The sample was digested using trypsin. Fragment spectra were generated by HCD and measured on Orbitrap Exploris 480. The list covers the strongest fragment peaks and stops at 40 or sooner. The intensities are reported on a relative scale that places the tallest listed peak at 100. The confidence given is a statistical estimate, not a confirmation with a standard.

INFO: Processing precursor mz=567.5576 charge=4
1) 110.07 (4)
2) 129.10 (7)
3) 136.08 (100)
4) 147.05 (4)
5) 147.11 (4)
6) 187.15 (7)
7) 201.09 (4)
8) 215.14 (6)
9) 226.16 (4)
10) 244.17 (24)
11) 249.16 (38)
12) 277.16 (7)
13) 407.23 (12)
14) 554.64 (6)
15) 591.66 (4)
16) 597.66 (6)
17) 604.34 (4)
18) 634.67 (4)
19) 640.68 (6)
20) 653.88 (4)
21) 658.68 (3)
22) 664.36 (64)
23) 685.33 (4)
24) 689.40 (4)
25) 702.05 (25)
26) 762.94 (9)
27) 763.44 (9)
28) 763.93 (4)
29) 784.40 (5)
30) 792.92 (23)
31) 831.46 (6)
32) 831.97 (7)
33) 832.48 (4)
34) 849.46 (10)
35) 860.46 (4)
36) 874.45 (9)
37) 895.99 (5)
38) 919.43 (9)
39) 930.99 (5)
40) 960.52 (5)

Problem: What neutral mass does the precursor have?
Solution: The m/z less the proton mass (1.00728), all multiplied by 4, is 2266.201 Da.

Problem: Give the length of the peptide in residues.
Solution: Number of residues: 18.

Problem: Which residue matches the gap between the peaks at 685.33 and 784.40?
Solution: A gap of 99.07 fits valine (V), residue mass 99.07.

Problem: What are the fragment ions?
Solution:
ion	m/z
imm. H	110.07
y1-H2O	129.10
imm. Y	136.08
y1	147.11
int AE	201.09
y2-H2O	226.16
y2	244.17
a2	249.16
b2	277.16
y3	407.23
y13+++	554.64
y14+++	597.66
y15+++	640.68
y16+++	664.36
y5	685.33
y11++	689.40
y17+++	702.05
y12++	762.94
y12++ M+1	763.44
y6	784.40
y13++	831.46
y13++ M+1	831.97
y14++	895.99
b15++	930.99
y15++	960.52

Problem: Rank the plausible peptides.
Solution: YLAEEHFKRPVIVYDYPK - 99%

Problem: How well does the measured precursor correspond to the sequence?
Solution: Theoretical m/z 567.5519; mass error +10.0 ppm.

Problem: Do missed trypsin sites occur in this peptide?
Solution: 1, after K8.